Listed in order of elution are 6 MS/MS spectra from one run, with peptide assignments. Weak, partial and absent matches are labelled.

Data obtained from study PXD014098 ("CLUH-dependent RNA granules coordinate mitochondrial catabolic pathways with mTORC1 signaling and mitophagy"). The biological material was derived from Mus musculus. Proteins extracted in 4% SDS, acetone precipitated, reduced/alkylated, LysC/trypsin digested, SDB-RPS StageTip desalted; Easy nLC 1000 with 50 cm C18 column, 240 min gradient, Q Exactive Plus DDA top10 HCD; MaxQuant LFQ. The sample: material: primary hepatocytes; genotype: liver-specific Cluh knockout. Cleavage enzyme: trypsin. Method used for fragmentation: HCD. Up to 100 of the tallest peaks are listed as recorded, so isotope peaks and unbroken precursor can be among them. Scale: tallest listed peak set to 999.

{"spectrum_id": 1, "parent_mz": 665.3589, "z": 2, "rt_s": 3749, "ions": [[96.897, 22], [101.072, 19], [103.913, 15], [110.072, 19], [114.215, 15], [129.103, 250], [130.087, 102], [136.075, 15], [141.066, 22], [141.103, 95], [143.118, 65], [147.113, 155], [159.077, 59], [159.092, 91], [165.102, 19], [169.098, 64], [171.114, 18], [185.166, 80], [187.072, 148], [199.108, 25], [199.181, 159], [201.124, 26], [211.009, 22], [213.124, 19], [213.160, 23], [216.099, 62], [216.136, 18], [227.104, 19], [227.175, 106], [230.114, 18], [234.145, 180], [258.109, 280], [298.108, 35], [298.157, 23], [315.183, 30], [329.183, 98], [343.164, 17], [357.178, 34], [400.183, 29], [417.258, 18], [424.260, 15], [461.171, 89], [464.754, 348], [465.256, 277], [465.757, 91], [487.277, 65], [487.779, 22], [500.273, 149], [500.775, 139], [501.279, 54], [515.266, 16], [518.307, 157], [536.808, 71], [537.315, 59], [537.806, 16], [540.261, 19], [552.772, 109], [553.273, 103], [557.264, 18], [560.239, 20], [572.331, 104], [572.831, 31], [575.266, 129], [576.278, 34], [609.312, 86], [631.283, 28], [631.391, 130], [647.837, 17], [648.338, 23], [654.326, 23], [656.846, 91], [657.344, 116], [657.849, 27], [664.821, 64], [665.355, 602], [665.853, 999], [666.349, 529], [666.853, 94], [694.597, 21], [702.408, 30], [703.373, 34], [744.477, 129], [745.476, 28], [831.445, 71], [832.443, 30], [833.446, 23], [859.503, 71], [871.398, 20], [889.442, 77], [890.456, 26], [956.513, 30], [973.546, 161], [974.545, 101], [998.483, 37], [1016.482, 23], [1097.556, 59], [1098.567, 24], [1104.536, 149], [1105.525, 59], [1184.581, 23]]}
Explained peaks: 129.10 -> y1-18; 130.09 -> y1-17; 147.11 -> y1; 159.08 -> a2; 187.07 -> b2; 230.11 -> a3; 258.11 -> b3; 329.18 -> a4; 343.16 -> NDL internal; 357.18 -> b4; 400.18 -> AVND internal; 417.26 -> y3; 487.28 -> y8^2+; 487.78 -> y8^2+ M+1; 518.31 -> y4; 536.81 -> y9^2+; 572.33 -> y10^2+; 572.83 -> y10^2+ M+1; 631.39 -> y5; 656.85 -> p-17^2+; 657.34 -> p-17^2+ M+1; 657.85 -> p-17^2+ M+2; 744.48 -> y6; 745.48 -> y6 M+1; 859.50 -> y7; 956.51 -> y8-17; 973.55 -> y8; 974.55 -> y8 M+1
Call: GQ[Deamidated]AVNDLITNRK
Probability: 0.99
Molecular formula: C55H96N18O20; Precursor mass error: -1.2 ppm; Intensity explained: 29%; Taxon: Mus musculus

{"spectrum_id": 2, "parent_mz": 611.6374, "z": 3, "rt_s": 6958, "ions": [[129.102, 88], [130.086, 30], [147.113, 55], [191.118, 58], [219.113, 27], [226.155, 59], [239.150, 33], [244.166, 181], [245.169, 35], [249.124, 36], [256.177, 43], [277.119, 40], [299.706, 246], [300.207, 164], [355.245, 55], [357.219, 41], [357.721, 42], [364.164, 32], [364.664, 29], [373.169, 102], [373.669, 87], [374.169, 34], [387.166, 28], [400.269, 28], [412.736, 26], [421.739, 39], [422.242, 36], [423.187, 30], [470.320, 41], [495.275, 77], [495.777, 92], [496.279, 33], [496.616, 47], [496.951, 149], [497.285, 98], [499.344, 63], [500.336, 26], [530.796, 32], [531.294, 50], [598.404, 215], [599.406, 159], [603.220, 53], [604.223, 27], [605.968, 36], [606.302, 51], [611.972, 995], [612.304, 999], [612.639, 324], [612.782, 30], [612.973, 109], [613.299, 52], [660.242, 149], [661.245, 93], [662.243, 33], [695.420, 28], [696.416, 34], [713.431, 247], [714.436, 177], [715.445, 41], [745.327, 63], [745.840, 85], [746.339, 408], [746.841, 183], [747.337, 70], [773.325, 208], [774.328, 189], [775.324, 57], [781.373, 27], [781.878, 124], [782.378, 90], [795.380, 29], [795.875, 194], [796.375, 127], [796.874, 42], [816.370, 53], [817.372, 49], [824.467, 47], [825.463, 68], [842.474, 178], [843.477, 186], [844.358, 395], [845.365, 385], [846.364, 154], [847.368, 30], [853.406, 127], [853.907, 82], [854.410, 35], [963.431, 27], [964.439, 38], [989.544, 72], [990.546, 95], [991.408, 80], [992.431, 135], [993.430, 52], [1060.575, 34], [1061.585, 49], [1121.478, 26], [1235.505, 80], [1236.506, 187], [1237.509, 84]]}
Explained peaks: 129.10 -> y1-18; 130.09 -> y1-17; 147.11 -> y1; 191.12 -> AF-28 internal; 219.11 -> AF internal; 226.16 -> y2-18; 244.17 -> y2; 245.17 -> y2 M+1; 249.12 -> FE-28 internal; 256.18 -> VR internal; 277.12 -> FE internal; 299.71 -> y5^2+; 300.21 -> y5^2+ M+1; 355.25 -> VRV internal; 357.22 -> y6^2+; 387.17 -> b7^2+; 412.74 -> y7-18^2+; 421.74 -> y7^2+; 422.24 -> y7^2+ M+1; 495.28 -> y8^2+; 495.78 -> y8^2+ M+1; 496.28 -> y8^2+ M+2; 496.62 -> y13^3+; 530.80 -> y9^2+; 598.40 -> y5; 599.41 -> y5 M+1; 603.22 -> b5; 604.22 -> b5 M+1; 605.97 -> p-17^3+; 606.30 -> p-17^3+ M+1; 660.24 -> b6; 661.25 -> b6 M+1; 662.24 -> b6 M+2; 695.42 -> y6-18; 713.43 -> y6; 714.44 -> y6 M+1; 715.45 -> y6 M+2; 745.33 -> a7; 745.84 -> b13^2+; 773.33 -> b7; 774.33 -> b7 M+1; 795.38 -> b14^2+; 816.37 -> a8; 817.37 -> a8 M+1; 824.47 -> y7-18; 842.47 -> y7; 843.48 -> y7 M+1; 844.36 -> b8; 845.37 -> b8 M+1; 846.36 -> b8 M+2; 847.37 -> b8 M+3; 989.54 -> y8; 1060.58 -> y9; 1235.51 -> b11
Call: C[Pyro-carbamidomethyl]SDTRGIAFEDVRVPK
Probability: 0.75

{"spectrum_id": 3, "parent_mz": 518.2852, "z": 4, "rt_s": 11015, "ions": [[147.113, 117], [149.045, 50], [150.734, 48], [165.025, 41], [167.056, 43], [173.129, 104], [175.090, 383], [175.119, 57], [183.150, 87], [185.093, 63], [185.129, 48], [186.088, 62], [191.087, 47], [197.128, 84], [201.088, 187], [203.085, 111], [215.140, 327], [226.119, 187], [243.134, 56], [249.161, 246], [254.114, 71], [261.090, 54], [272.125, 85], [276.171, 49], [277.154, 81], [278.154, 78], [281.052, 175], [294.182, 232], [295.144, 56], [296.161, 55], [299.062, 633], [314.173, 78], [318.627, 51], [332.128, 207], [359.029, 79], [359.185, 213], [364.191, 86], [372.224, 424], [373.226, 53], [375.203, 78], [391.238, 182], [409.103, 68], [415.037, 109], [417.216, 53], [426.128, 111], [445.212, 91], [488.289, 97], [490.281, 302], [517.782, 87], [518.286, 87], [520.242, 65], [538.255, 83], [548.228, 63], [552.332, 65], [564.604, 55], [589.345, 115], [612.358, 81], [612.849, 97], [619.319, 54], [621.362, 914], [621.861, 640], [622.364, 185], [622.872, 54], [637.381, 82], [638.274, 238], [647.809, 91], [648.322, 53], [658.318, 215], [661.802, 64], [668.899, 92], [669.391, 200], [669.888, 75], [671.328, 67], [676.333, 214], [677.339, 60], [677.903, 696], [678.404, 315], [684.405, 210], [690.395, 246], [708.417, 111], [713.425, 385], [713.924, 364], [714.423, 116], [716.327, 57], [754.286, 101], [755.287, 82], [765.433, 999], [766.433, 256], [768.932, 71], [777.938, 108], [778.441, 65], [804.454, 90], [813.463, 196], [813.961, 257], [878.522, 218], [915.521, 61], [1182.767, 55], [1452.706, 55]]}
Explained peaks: 175.09 -> a2; 175.12 -> y1; 203.09 -> b2; 254.11 -> AEA-18 internal; 272.13 -> AEA internal; 296.16 -> EIA-18 internal; 314.17 -> EIA internal; 332.13 -> b3; 359.19 -> y2-18; 417.22 -> a4; 445.21 -> b4; 490.28 -> y3; 518.29 -> p^4+; 589.35 -> y4; 612.36 -> y10-18^2+; 612.85 -> y10-17^2+; 621.36 -> y10^2+; 621.86 -> y10^2+ M+1; 622.36 -> y10^2+ M+2; 668.90 -> y11-18^2+; 669.39 -> y11-17^2+; 669.89 -> y11-17^2+ M+1; 677.90 -> y11^2+; 678.40 -> y11^2+ M+1; 690.40 -> y5; 713.43 -> y12^2+; 713.92 -> y12^2+ M+1; 714.42 -> y12^2+ M+2; 716.33 -> b7; 768.93 -> y13-18^2+; 777.94 -> y13^2+; 778.44 -> y13^2+ M+1; 804.45 -> y14-18^2+; 813.46 -> y14^2+; 813.96 -> y14^2+ M+1
Call: AMEIAEALGRIPQTVLW[Oxidation]R
Probability: 0.75

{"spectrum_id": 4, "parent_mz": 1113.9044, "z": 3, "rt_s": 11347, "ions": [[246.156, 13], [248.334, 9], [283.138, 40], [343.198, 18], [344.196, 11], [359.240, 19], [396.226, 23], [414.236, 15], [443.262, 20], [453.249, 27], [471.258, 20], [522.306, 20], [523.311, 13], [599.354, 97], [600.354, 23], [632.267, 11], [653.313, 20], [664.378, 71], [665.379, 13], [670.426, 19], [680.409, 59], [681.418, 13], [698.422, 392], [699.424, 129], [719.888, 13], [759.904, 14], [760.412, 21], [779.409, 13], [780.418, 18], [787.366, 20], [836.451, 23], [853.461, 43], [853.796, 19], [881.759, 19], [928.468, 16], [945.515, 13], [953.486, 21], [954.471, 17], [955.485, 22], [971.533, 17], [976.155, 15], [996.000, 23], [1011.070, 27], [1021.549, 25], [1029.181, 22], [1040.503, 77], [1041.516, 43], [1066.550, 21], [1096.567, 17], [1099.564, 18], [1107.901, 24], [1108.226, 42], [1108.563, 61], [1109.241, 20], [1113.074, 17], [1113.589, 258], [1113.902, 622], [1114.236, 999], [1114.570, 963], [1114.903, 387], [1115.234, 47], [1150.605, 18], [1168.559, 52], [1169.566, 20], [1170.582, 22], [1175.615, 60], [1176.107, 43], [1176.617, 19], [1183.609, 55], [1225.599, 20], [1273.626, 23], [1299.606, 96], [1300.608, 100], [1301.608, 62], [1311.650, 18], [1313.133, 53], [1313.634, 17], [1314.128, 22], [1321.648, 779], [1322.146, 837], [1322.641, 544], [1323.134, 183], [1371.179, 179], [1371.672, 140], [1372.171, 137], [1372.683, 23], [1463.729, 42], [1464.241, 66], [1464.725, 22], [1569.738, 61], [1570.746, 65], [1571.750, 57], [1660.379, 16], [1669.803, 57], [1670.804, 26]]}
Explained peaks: 246.16 -> y2; 343.20 -> b4; 344.20 -> SAGK internal; 359.24 -> y3; 396.23 -> b5-18; 414.24 -> b5; 443.26 -> a6; 453.25 -> b6-18; 471.26 -> b6; 522.31 -> y4; 523.31 -> y4 M+1; 599.35 -> b7; 600.35 -> b7 M+1; 664.38 -> y6; 665.38 -> y6 M+1; 670.43 -> a8; 680.41 -> b8-18; 681.42 -> b8-18 M+1; 698.42 -> b8; 699.42 -> b8 M+1; 779.41 -> y7; 836.45 -> b17^2+; 971.53 -> b20^2+; 1040.50 -> y10; 1041.52 -> y10 M+1; 1066.55 -> y31^3+; 1107.90 -> p-18^3+; 1113.90 -> p^3+; 1114.24 -> p^3+ M+1; 1114.57 -> p^3+ M+2; 1114.90 -> p^3+ M+3; 1150.61 -> b23^2+; 1168.56 -> y11; 1169.57 -> y11 M+1; 1299.61 -> y12; 1300.61 -> y12 M+1; 1301.61 -> y12 M+2; 1313.13 -> y25-17^2+; 1313.63 -> y25-17^2+ M+1; 1314.13 -> y25-17^2+ M+2; 1321.65 -> y25^2+; 1322.15 -> y25^2+ M+1; 1322.64 -> y25^2+ M+2; 1323.13 -> y25^2+ M+3; 1371.18 -> y26^2+; 1371.67 -> y26^2+ M+1; 1372.17 -> y26^2+ M+2; 1372.68 -> y26^2+ M+3; 1463.73 -> y28^2+; 1464.24 -> y28^2+ M+1; 1569.74 -> y15; 1570.75 -> y15 M+1; 1571.75 -> y15 M+2
Call: AALSAGKVPPETIDSVIVGNVMQSSSDAAYLAR with a sodium ion in place of a proton (+21.982 Da) (unlocalised)
Probability: 0.90
Taxon: Mus musculus

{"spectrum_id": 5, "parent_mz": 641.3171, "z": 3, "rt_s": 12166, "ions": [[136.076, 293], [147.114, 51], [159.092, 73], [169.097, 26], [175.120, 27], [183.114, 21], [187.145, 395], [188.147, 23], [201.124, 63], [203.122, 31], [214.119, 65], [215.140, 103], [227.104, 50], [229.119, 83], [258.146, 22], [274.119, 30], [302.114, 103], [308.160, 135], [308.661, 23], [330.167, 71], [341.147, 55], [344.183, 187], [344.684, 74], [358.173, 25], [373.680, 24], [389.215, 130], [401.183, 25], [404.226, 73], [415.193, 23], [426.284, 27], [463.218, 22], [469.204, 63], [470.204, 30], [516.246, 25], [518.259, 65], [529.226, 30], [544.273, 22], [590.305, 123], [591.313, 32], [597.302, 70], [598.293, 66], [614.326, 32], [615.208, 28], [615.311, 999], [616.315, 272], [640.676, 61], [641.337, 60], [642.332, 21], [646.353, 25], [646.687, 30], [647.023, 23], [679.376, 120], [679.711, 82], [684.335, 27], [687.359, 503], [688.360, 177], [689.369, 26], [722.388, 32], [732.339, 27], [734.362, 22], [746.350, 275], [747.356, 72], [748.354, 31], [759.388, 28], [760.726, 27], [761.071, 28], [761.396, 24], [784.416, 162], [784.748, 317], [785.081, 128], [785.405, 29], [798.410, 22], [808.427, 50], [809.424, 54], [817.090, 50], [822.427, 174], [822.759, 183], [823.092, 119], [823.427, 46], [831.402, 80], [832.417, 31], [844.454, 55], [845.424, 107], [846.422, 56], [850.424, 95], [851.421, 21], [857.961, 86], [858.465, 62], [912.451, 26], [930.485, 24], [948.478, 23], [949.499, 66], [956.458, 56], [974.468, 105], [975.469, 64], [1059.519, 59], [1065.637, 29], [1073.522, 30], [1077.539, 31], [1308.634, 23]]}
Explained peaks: 147.11 -> y1; 159.09 -> immonium W; 187.15 -> a2; 188.15 -> a2 M+1; 201.12 -> ID-28 internal; 215.14 -> b2; 227.10 -> PQ[Deamidated] internal; 229.12 -> ID internal; 258.15 -> y2-17; 274.12 -> DW-28 internal; 302.11 -> DW internal; 308.16 -> y5^2+; 308.66 -> y5^2+ M+1; 330.17 -> b3; 341.15 -> PQ[Deamidated]N internal; 373.68 -> y6^2+; 389.22 -> y3; 401.18 -> DWV internal; 463.22 -> SFVE internal; 469.20 -> PQ[Deamidated]NQ internal; 470.20 -> PQ[Deamidated]NQ internal M+1; 516.25 -> b4; 518.26 -> y4; 597.30 -> b5-18; 598.29 -> y5-17; 615.31 -> b5; 616.32 -> b5 M+1; 684.34 -> b6-18; 746.35 -> y6; 747.36 -> y6 M+1; 748.35 -> y6 M+2; 831.40 -> b7-18; 845.42 -> y7; 846.42 -> y7 M+1; 930.49 -> b8-18; 948.48 -> b8; 956.46 -> y8-18; 974.47 -> y8; 975.47 -> y8 M+1; 1059.52 -> b9-18; 1073.52 -> y9; 1077.54 -> b9
Call: TIDWVSFVEVMPQ[Deamidated]NQK
Probability: 0.90
Molecular formula: C87H132N20O27S; Precursor mass error: +0.2 ppm; Intensity explained: 49%; Taxon: Mus musculus

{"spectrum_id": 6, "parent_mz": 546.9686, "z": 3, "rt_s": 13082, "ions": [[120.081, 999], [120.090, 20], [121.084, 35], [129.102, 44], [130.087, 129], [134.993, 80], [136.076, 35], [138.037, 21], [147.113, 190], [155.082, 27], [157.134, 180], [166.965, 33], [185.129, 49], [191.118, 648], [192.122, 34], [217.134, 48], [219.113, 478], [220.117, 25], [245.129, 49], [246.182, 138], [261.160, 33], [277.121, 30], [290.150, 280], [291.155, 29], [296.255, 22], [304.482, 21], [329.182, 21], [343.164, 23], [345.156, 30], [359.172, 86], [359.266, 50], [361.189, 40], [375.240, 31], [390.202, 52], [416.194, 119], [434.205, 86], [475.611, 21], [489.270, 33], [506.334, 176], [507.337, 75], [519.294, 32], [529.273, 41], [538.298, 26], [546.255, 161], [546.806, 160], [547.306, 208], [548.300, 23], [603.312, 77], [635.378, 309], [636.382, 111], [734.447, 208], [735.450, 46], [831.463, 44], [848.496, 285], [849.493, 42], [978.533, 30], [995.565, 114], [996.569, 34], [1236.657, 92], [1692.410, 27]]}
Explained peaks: 120.08 -> immonium F; 121.08 -> immonium F M+1; 129.10 -> y1-18; 130.09 -> y1-17; 147.11 -> y1; 155.08 -> GP internal; 157.13 -> AI-28 internal; 185.13 -> AI internal; 191.12 -> a2; 192.12 -> a2 M+1; 217.13 -> PF-28 internal; 219.11 -> b2; 220.12 -> b2 M+1; 245.13 -> PF internal; 246.18 -> y2; 261.16 -> FL internal; 277.12 -> Q[Deamidated]F internal; 290.15 -> b3; 291.16 -> b3 M+1; 329.18 -> AISG internal; 343.16 -> NVQ[Deamidated] internal; 359.17 -> PFN internal; 359.27 -> y3; 361.19 -> FNV internal; 390.20 -> Q[Deamidated]FL internal; 416.19 -> GPFN internal; 489.27 -> VQ[Deamidated]FL internal; 506.33 -> y4; 507.34 -> y4 M+1; 529.27 -> b6-18; 538.30 -> y9-17^2+; 635.38 -> y5; 636.38 -> y5 M+1; 734.45 -> y6; 735.45 -> y6 M+1; 831.46 -> y7-17; 848.50 -> y7; 849.49 -> y7 M+1; 978.53 -> y8-17; 995.57 -> y8; 996.57 -> y8 M+1; 1236.66 -> y11
Call: AFAISGPFNVQ[Deamidated]FLVK
Probability: 0.99
Molecular formula: C80H119N17O20; Precursor mass error: +1.4 ppm; Intensity explained: 83%; Taxon: Mus musculus